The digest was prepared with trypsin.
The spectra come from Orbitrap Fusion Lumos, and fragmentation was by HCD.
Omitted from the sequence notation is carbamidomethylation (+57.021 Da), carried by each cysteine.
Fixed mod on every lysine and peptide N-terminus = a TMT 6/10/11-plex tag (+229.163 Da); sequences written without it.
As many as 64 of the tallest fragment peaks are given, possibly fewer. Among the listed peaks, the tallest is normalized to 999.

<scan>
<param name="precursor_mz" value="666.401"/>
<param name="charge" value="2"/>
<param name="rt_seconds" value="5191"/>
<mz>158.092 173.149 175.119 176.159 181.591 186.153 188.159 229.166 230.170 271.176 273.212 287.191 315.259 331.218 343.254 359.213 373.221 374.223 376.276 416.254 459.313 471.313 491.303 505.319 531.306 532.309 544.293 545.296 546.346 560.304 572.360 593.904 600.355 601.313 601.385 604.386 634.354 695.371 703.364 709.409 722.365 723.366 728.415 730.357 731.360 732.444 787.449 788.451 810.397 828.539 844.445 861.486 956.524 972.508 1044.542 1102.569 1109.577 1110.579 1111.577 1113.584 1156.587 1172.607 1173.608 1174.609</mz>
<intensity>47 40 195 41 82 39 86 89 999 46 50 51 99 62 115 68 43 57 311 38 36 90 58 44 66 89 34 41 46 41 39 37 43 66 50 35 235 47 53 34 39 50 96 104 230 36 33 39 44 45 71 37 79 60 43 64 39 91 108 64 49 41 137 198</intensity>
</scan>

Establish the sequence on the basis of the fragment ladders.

Precursor neutral mass is 1330.787 Da (m/z 666.401, charge state 2+).

y ladder, read from the C-terminal end, beginning with water plus a proton (19.018):
y1 376.276: +357.258 = K(+229.16)
y2 491.303: +115.027 = D
y3 604.386: +113.083 = L/I
y4 732.444: +128.058 = Q
y5 861.486: +129.042 = E
Between the last y ion and the whole peptide (MH+): 470.31 = a gap, perhaps L/I + Q, after taking off the terminal +229.16

Here is the b series, read from the N-terminus and starting from a proton (1.007):
b1 343.254: +342.247 = L/I with the terminal +229.16
b2 471.313: +128.059 = Q
b3 600.355: +129.042 = E
b4 728.415: +128.060 = Q
b6 956.524: +228.109 = a gap, perhaps D + L/I, or E + V, or M + P
Gap from the last b ion to MH+ - H2O: 357.26 = K(+229.16)

Matched to LQEQLDK, 1330.786 Da calc. These steps cannot tell L from I.

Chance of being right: 0.99
Interpreted peaks: 230.170 -> whole tag | 315.259 -> a1 | 343.254 -> b1 | 376.276 -> y1 | 471.313 -> b2 | 491.303 -> y2 | 572.360 -> a3 | 600.355 -> b3 | 604.386 -> y3 | 728.415 -> b4 | 732.444 -> y4 | 861.486 -> y5 | 956.524 -> b6